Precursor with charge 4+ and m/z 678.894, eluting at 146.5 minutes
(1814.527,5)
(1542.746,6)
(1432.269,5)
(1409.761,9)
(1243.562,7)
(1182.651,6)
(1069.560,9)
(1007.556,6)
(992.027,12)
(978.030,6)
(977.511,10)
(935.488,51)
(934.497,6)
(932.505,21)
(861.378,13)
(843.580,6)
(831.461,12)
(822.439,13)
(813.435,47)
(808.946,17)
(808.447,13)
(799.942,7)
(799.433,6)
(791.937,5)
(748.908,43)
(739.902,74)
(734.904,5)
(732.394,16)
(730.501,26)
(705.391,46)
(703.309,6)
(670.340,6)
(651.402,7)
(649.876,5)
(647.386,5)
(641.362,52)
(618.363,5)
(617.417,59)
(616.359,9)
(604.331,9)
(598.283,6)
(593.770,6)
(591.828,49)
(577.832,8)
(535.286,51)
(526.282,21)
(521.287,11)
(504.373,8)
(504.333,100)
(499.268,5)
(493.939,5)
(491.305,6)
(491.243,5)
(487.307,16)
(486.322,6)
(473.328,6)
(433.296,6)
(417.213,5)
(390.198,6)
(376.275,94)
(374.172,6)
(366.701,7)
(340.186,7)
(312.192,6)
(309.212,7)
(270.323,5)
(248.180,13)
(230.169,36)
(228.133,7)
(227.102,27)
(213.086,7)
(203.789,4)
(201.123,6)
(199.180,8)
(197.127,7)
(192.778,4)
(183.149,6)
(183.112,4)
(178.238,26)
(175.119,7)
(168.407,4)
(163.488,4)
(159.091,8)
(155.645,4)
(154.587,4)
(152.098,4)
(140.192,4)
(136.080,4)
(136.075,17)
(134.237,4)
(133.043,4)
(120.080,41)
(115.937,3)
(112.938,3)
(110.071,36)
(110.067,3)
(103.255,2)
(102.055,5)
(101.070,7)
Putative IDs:
1) (tmt)-C(cam)TIQVTHLVQSFPEIIIQK(tmt) [0.99]
Explained intensity: 69% | Taxon: Felis catus | Precursor neutral mass: 2711.547 Da | Order not fixed by the main ion series: P13-E14
What each peak is: 101.070 = immonium Q, 102.055 = immonium E, 110.071 = immonium H, 120.080 = immonium F, 133.043 = immonium C(cam), 183.112 = int. VT-H2O, 201.123 = int. VT, 227.102 = int. PE, 228.133 = int. QV, 230.169 = whole tag, 309.212 = y3++, 340.186 = int. PEI, 374.172 = int. FPE, 376.275 = y1, 390.198 = b1, 486.322 = y2-H2O, 487.307 = y2-NH3, 491.243 = b2, 504.333 = y2, 526.282 = b7-H2O++, 535.286 = b7++, 591.828 = b8++, 604.331 = b3, 617.417 = y3, 641.362 = b9++, 705.391 = b10++, 730.501 = y4, 732.394 = b4, 739.902 = b11-H2O++, 748.908 = b11++, 822.439 = b12++, 831.461 = b5, 843.580 = y5, 932.505 = b6, 935.488 = b14++, 992.027 = b15++, 1069.560 = b7, 1182.651 = b8

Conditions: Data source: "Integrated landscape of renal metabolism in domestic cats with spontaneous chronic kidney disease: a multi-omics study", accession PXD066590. Material from Felis catus was analysed. Peptides were produced with trypsin as the protease. Mass spectrometer: Orbitrap Fusion Lumos.